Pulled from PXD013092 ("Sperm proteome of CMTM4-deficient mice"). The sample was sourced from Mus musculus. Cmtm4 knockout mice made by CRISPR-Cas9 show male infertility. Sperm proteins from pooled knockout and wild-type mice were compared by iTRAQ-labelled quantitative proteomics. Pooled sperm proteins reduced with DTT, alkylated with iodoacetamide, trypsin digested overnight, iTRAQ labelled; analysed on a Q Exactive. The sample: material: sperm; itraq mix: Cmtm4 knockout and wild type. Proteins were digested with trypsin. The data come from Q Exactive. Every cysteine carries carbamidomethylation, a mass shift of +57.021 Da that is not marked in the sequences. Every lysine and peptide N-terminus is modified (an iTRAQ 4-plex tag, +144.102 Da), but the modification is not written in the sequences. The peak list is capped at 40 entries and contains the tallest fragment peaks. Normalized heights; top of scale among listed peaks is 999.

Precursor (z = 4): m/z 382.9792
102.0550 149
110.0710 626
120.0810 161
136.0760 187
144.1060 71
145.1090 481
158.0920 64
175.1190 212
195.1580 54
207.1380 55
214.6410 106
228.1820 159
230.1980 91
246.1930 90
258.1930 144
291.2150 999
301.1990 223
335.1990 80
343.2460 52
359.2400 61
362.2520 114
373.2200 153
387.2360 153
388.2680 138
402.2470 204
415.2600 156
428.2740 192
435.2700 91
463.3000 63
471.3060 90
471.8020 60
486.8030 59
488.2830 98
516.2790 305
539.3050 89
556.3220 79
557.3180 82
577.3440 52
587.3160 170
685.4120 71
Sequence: LEEALKEHK
Confidence: strong
Elemental formula: C60[13C]9H117N16[15N]3O19
Calculated mass: 1527.8986 Da
Mass error: -7.1 ppm
Explained intensity: 65%
Bonds covered: 8 of 8
Observed mass: 1527.888 Da
Stretches of unproven order: none
Annotated peaks: immonium E 102.06, immonium H 110.07, cleaved tag 145.11, y2^2+ 214.64, a1 230.20, b1 258.19, y1 291.22, a2 359.24, b2 387.24, internal-KE 402.25, y4^2+ 415.26, y2 428.27, y5^2+ 471.80, b6^2+ 486.80, a3 488.28, b3 516.28, y3-H2O 539.31, y3 557.32, b4 587.32